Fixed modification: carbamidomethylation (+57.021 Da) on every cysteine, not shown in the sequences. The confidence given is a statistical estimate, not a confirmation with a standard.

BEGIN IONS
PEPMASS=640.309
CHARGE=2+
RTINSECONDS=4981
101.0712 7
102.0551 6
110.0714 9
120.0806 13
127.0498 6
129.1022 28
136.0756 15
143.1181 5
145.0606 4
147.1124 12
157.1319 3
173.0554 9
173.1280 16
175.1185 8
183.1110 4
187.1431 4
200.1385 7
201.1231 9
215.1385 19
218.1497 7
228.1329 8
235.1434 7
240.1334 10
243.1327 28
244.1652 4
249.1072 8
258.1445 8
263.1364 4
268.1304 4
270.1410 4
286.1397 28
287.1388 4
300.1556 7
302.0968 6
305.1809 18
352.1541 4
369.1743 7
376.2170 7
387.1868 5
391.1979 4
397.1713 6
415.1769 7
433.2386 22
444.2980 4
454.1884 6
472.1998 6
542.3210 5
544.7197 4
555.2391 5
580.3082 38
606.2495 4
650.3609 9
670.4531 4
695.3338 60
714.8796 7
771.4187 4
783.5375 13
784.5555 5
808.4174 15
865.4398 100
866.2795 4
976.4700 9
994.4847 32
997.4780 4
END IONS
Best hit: GDLEGIDFGASAK (high)
Formula: C55H86N14O21 | Calculated mass: 1278.6092 Da | Backbone bonds with an ion: 11 of 12 | From protein: 2,3,4,5-tetrahydropyridine-2,6-dicarboxylate N-acetyltransferase (dapH, A0ABM5LW00) | Neutral mass: 1278.603 Da
Ions assigned: 865.4398 = y9; 695.3338 = y7; 580.3082 = y6; 994.4847 = y10; 129.1022 = y1-H2O; 286.1397 = b3; 243.1327 = internal-LE; 433.2386 = y5; 215.1385 = internal-LE-CO; 305.1809 = y3; 808.4174 = y8; 120.0806 = Imm-F; 147.1124 = y1; 976.4700 = y10-H2O; 201.1231 = y2-NH3; 173.0554 = b2; 258.1445 = a3; 218.1497 = y2; 415.1769 = b4; 200.1385 = y2-H2O; 300.1556 = internal-LEG; 376.2170 = y4; 102.0551 = Imm-E; 472.1998 = b5; 454.1884 = b5-H2O; 397.1713 = b4-H2O; 387.1868 = a4; 268.1304 = b3-H2O; 145.0606 = a2

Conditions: The sample material stems from Bacillus atrophaeus ATCC 9372. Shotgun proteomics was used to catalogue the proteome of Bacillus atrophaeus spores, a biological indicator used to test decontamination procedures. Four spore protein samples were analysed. Experimental condition: strain: ATCC 9372; material: spores; extract: SDS-PAGE single band, trypsin digest. The peptides result from digestion with trypsin. Data acquired on Q Exactive HF.